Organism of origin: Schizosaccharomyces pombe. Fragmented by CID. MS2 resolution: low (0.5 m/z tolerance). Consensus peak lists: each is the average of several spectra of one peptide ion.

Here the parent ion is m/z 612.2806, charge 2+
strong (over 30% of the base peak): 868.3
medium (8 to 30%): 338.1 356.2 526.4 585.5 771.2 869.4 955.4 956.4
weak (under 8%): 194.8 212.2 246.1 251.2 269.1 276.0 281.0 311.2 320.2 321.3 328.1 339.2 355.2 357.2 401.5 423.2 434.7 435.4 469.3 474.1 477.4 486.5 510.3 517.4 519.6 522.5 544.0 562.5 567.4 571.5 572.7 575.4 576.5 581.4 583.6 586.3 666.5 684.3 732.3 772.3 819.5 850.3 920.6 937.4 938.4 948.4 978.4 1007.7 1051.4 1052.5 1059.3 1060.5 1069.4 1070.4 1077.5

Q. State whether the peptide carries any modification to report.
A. No, nothing to report.

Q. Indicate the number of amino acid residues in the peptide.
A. The peptide is 12 residues long.

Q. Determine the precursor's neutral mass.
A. Applying (m/z − 1.00728) × 2 yields 1222.547 Da.

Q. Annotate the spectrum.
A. y2 +EK (276.0); y3 +F (423.2); y4 +S (510.3); y6 +SS (684.3); y7 +S (771.2); y8 +P (868.3); y9 +S (955.4); y10 +N (1069.4); b3 +GPN (269.1); b4 +S (356.2); b10 (948.4); b11 +E (1077.5); y8-H2O (850.3); y9-H2O (937.4); y10-H2O (1051.4); y10-NH3 (1052.5); y10-H2O++ (526.4); b3-H2O (251.2); b4-H2O (338.1); b11-NH3 (1060.5); a4 (328.1); b4 isotope (357.2); y7 isotope (772.3); y8 isotope (869.4); y9 isotope (956.4); y10 isotope (1070.4)

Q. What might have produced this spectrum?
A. GPNSPSSSSFEK
Confidence in the match: almost certain

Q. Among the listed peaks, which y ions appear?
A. y2, y3, y4, y6, y7, y8, y9 and y10.

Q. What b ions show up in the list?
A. b3, b4, b10 and b11.

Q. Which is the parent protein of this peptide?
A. Large ribosomal subunit protein mL57 (mrp15, Q9Y7Z7), residues 152 to 163.